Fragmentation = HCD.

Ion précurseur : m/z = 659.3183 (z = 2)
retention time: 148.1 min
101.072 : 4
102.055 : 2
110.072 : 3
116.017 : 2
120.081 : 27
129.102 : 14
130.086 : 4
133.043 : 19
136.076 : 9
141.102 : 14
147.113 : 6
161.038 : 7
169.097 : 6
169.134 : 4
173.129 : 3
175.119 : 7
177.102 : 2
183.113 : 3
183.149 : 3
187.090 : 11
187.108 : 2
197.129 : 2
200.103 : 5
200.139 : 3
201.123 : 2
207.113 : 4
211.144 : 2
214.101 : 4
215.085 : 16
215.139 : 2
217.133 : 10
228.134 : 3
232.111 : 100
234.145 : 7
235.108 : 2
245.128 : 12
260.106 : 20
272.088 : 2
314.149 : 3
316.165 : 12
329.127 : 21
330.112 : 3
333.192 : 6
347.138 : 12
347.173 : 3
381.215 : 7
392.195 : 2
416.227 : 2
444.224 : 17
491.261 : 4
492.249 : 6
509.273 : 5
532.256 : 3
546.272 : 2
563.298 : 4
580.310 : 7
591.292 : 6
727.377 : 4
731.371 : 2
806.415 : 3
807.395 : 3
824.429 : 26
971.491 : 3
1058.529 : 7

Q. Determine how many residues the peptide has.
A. A total of 11 residues.

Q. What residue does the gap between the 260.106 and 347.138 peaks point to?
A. A residue mass of 87.032, that of serine (S), matches the observed gap of 87.032.

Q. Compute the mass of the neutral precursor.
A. (m/z − 1.00728) × 2 = 1316.622 Da.

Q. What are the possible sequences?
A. C[Carbamidomethyl]VSFPFAQFSK - 0.99

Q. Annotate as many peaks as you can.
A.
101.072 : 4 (immonium Q)
102.055 : 2 (n/a)
110.072 : 3 (n/a)
116.017 : 2 (n/a)
120.081 : 27 (immonium F)
129.102 : 14 (y1-18)
130.086 : 4 (y1-17)
133.043 : 19 (a1)
136.076 : 9 (n/a)
141.102 : 14 (n/a)
147.113 : 6 (y1)
161.038 : 7 (n/a)
169.097 : 6 (internal VS-18)
169.134 : 4 (n/a)
173.129 : 3 (n/a)
175.119 : 7 (n/a)
177.102 : 2 (n/a)
183.113 : 3 (n/a)
183.149 : 3 (n/a)
187.090 : 11 (n/a)
187.108 : 2 (internal VS)
197.129 : 2 (n/a)
200.103 : 5 (internal AQ)
200.139 : 3 (n/a)
201.123 : 2 (n/a)
207.113 : 4 (internal SF-28)
211.144 : 2 (n/a)
214.101 : 4 (n/a)
215.085 : 16 (n/a)
215.139 : 2 (n/a)
217.133 : 10 (internal FP-28)
228.134 : 3 (n/a)
232.111 : 100 (a2)
234.145 : 7 (y2)
235.108 : 2 (internal SF)
245.128 : 12 (internal FP)
260.106 : 20 (b2)
272.088 : 2 (n/a)
314.149 : 3 (n/a)
316.165 : 12 (internal PFA)
329.127 : 21 (b3-18)
330.112 : 3 (n/a)
333.192 : 6 (n/a)
347.138 : 12 (b3)
347.173 : 3 (internal FAQ)
381.215 : 7 (y3)
392.195 : 2 (internal FPF)
416.227 : 2 (n/a)
444.224 : 17 (internal PFAQ)
491.261 : 4 (y4-18)
492.249 : 6 (y4-17)
509.273 : 5 (y4)
532.256 : 3 (n/a)
546.272 : 2 (n/a)
563.298 : 4 (n/a)
580.310 : 7 (y5)
591.292 : 6 (internal PFAQF)
727.377 : 4 (y6)
731.371 : 2 (n/a)
806.415 : 3 (y7-18)
807.395 : 3 (n/a)
824.429 : 26 (y7)
971.491 : 3 (y8)
1058.529 : 7 (y9)

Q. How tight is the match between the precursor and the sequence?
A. We calculate m/z 659.3184, so the error is -0.2 ppm.